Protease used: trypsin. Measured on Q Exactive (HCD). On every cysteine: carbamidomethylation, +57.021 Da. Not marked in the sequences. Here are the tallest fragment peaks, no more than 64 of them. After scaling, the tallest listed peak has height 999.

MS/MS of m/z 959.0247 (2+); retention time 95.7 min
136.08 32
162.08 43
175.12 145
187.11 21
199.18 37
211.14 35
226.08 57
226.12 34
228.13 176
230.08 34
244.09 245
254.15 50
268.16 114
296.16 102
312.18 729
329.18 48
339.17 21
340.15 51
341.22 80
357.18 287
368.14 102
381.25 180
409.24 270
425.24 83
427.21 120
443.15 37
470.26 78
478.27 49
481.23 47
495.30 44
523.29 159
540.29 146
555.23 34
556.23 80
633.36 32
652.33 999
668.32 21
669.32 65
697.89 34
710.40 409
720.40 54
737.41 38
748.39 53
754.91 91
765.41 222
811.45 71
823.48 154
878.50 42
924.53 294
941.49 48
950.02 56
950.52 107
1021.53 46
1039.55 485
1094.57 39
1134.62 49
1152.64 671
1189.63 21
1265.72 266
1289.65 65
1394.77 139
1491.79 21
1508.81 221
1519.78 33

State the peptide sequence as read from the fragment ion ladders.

The precursor, m/z 959.0247 with charge state 2+, has neutral mass 1916.035 Da.

y-ion ladder, read starting at the C-terminus, from H2O plus a proton (19.018):
y1 175.12: +156.10 = R
y2 312.18: +137.06 = H
y3 427.21: +115.03 = D
y4 540.29: +113.08 = L/I
y6 710.40: +170.11 = a gap that could be A + V, or G + L/I
y7 823.48: +113.08 = L/I
y8 924.53: +101.05 = T
y9 1039.55: +115.02 = D
y10 1152.64: +113.09 = L/I
y11 1265.72: +113.08 = L/I
y12 1394.77: +129.05 = E
y13 1508.81: +114.04 = N
The gap from the last y ion to the whole peptide (MH+) is 408.23, which corresponds to a gap of unknown composition

The b ions, taken from the N-terminus, build up from a proton (1.007):
b 296.16: +295.15 = a gap of unknown composition
b 409.24: +113.08 = L/I
b 523.29: +114.05 = N
b 652.33: +129.04 = E
b 765.41: +113.08 = L/I
b 878.50: +113.09 = L/I
b 1094.57: +216.07 = a gap that could be D + T, or E + S

Sequence with mass gaps: [295.15]LNELLDTL[170.11]LDHR. Any L could be I.

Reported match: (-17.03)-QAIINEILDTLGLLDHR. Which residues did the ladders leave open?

Gap 295.15 -> (-17.03)-QAI (295.153)
Gap 170.11 -> GL (170.106)
The peptide's calculated mass is 1916.037 Da.

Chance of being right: 99%
Fragment annotation: 175.12: y1, 226.08: int(NE-H2O), 228.13: int(IN), 244.09: int(NE), 268.16: a3, 296.16: b3, 312.18: y2, 339.17: int(INE-H2O), 341.22: int(IIN), 357.18: int(INE), 381.25: a4, 409.24: b4, 427.21: y3, 470.26: int(IINE), 495.30: a5, 523.29: b5, 540.29: y4, 633.36: y11^2+, 652.33: b6, 697.89: y12^2+, 710.40: y6, 737.41: a7, 748.39: b7-NH3, 754.91: y13^2+, 765.41: b7, 811.45: y14^2+, 823.48: y7, 878.50: b8, 924.53: y8, 950.02: precursor-H2O^2+, 950.52: precursor-NH3^2+, 1021.53: y9-H2O, 1039.55: y9, 1094.57: b10, 1134.62: y10-H2O, 1152.64: y10, 1265.72: y11, 1394.77: y12, 1491.79: y13-NH3, 1508.81: y13